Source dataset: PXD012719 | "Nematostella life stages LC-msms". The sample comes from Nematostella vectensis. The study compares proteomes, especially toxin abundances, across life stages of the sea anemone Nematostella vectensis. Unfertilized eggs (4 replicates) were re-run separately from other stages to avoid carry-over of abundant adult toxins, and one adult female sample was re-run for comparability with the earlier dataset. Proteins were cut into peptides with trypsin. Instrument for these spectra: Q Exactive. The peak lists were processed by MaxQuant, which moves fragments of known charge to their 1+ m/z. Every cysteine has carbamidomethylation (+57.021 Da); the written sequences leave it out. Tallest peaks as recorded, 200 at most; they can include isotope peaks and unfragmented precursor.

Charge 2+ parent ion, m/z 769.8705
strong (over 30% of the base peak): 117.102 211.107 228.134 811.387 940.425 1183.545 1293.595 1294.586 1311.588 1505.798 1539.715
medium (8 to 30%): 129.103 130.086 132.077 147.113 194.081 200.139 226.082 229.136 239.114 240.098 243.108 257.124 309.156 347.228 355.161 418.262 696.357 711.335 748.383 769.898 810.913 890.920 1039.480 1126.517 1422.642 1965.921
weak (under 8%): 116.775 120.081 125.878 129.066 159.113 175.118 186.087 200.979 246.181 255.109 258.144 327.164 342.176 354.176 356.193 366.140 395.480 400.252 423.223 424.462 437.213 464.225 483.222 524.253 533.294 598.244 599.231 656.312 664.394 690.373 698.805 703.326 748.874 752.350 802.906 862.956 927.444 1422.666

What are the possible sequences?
{"VQQGSVEDYDATVK": "near certain, 99%"}

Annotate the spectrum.
* 228.134 = b2
* 1183.545 = y11
* 1294.586 = y12-NH3
* 940.425 = y8
* 1293.595 = y12-H2O
* 211.107 = b2-NH3
* 811.387 = y7
* 1311.588 = y12
* 696.357 = y6
* 147.113 = y1
* 129.103 = y1-H2O
* 418.262 = y4
* 1039.480 = y9
* 1422.642 = y13-NH3
* 347.228 = y3
* 257.124 = int(QQ)
* 1126.517 = y10
* 200.139 = a2
* 130.086 = y1-NH3
* 711.335 = b7-NH3
* 229.136 = b2 M+1
* 186.087 = int(QG)
* 246.181 = y2
* 533.294 = y5
* 356.193 = b3
* 400.252 = y4-H2O
* 656.312 = y12^2
* 483.222 = b5-NH3

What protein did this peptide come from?
aldehyde dehydrogenase (NAD(+)) (NEMVEDRAFT_v1g175287, A7SXC6), residues 84 to 97.

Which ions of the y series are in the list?
y1, y2, y3, y4, y5, y6, y7, y8, y9, y10, y11 and y12.